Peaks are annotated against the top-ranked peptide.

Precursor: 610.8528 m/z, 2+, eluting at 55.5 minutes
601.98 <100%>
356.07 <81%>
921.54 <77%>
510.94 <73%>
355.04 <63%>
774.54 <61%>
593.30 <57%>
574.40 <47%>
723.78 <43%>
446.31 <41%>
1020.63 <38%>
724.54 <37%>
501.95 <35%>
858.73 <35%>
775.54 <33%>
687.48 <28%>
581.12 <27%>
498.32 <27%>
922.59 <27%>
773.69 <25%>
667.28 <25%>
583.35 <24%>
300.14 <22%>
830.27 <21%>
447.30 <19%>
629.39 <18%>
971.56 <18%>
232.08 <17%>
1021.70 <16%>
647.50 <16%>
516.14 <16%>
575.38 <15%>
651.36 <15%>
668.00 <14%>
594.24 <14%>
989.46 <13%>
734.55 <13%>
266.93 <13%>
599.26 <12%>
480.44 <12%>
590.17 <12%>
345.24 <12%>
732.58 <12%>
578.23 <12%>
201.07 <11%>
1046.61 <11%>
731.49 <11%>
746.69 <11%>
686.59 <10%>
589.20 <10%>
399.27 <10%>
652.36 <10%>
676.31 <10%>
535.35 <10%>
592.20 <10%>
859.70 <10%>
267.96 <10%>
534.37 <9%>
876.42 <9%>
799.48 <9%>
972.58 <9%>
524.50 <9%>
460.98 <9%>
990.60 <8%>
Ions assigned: y2 at 232.08 | y3 at 345.24 | y4 at 446.31 | y5 at 574.40 | y6 at 687.48 | y7 at 774.54 | y8 at 921.54 | y9 at 1020.63 | y9++ at 510.94 | b2 at 201.07 | b3 at 300.14 | b4 at 447.30 | b5 at 534.37 | b6 at 647.50 | b10 at 1046.61 | b6-H2O at 629.39 | b9-H2O at 971.56 | parent-H2O++ at 601.98 | y5 iso1 at 575.38 | y8 iso1 at 922.59 | y9 iso1 at 1021.70
Peptide: SIVFSIQTIGR (prob. 99%)
Modifications: none; Chemical formula: C55H93N15O16; Precursor error: -1.2 ppm; Matched intensity: 44%; Measured neutral mass: 1219.691 Da; Order not shown by the fragments: S1-I2

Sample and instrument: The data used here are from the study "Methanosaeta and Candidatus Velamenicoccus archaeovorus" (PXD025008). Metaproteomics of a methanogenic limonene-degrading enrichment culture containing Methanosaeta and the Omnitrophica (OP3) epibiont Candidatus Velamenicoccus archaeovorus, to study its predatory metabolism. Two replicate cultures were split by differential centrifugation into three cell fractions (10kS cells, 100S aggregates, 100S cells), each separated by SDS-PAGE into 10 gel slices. Experimental condition: run type: fraction series; organism: Methanosaeta and Candidatus Velamenicoccus archaeovorus (enrichment culture); material: cells; medium: methanogenic medium with limonene as carbon source; extract: 10 000 S pellet (10kS cells); fraction: gel slice 02. Digested with trypsin. The instrument was LTQ Orbitrap Velos, and the fragmentation method was CID. Fragment masses are of low resolution, good to about 0.5 m/z.